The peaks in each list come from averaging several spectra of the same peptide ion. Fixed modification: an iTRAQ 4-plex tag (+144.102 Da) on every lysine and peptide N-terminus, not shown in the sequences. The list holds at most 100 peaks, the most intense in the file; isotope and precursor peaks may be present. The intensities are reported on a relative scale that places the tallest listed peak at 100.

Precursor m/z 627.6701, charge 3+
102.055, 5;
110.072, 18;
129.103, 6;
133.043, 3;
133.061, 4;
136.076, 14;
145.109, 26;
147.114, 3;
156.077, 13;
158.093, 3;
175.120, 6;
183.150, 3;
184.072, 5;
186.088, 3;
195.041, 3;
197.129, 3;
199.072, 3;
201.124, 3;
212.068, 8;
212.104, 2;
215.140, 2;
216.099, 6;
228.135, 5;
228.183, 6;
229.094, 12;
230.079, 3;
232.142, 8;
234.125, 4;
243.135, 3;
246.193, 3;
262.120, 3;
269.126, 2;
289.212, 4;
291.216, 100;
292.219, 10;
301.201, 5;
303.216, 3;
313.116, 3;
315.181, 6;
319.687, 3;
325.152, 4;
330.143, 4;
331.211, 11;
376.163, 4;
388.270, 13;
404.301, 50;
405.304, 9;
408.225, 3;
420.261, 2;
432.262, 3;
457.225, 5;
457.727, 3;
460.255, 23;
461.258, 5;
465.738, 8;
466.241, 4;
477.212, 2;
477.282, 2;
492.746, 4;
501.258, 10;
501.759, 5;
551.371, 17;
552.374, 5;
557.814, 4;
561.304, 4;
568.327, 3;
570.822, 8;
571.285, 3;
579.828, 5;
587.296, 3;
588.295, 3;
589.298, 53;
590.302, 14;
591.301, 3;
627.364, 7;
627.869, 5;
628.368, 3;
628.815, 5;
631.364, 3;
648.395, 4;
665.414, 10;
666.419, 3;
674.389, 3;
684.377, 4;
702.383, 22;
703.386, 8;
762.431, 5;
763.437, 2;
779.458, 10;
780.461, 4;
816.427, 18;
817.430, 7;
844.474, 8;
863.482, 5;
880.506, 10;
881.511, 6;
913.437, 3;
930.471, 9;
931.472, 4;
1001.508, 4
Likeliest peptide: SVEELNNATNNFIK (99%)
Modified residues: only the fixed ones
Cleavages seen: 13 of 13
Order not fixed by the main ion series: none
Fragment annotation: Imm-E 102.055, whole tag 145.109, int NA-CO 158.093, int NA 186.088, int EL-CO 215.140, int TN 216.099, int LN 228.135, int NN 229.094, b1 232.142, int NF-CO 234.125, int EL 243.135, int NF 262.120, y1 291.216, y1 M+1 292.219, a2 303.216, int TNN 330.143, b2 331.211, int NNF 376.163, y2 404.301, y2 M+1 405.304, a3 432.262, b3 460.255, b3 M+1 461.258, int TNNF 477.212, y3 551.371, y3 M+1 552.374, a4 561.304, b4-H2O 571.285, b4 589.298, b4 M+1 590.302, b4 M+2 591.301, y4 665.414, y4 M+1 666.419, a5 674.389, b5-H2O 684.377, b5 702.383, b5 M+1 703.386, y5-NH3 762.431, y5-NH3 M+1 763.437, y5 779.458, y5 M+1 780.461, b6 816.427, b6 M+1 817.430, y6-NH3 863.482, y6 880.506, y6 M+1 881.511, b7-NH3 913.437, b7 930.471, b7 M+1 931.472, b8 1001.508

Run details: Organism of origin: Plasmodium falciparum. Fragmentation was done with HCD.